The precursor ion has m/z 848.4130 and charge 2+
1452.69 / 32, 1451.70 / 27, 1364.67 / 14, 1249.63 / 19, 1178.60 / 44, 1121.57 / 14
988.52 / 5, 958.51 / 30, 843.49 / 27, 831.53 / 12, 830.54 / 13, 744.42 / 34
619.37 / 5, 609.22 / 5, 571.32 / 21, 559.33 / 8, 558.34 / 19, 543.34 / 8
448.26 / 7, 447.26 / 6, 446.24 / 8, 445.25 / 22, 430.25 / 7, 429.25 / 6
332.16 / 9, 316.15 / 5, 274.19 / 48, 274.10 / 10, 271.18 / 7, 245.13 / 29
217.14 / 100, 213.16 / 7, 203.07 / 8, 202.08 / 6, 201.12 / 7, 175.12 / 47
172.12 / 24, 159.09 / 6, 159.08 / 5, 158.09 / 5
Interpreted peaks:
mz,ion
175.12,y1+
274.19,y2+
445.25,y4+
558.34,y5+
744.42,y6+
843.49,y7+
958.51,y8+
1121.57,y9+
1178.60,y10+
1249.63,y11+
1364.67,y12+
1451.70,y13+
245.13,b2+
332.16,b3+
158.09,y1-NH3+
217.14,a2+
201.12,internal LS
203.07,internal SD
274.10,internal SDA
316.15,internal LSD
159.09,imm(W)
1452.69,y13+ M+1
Proposed sequence: MLSDAGYDVWLGNVR (99%)
Mods: none
Molecular formula: C75H114N20O23S
Explained intensity: 78%
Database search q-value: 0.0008
Source protein: Egg-specific protein (693022, Q17219)
Taxon: Bombyx mori
Termini: one end was not made by the enzyme
Order taken from the database: M1-L2, G12-N13

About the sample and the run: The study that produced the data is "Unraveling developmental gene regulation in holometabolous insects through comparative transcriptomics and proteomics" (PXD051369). Species sampled: Bombyx mori. Sample conditions: material: whole animal; time: egg, freshly laid (white); stage: egg. The digest was prepared with trypsin. Precursors were fragmented using HCD; instrument: Orbitrap Exploris 480.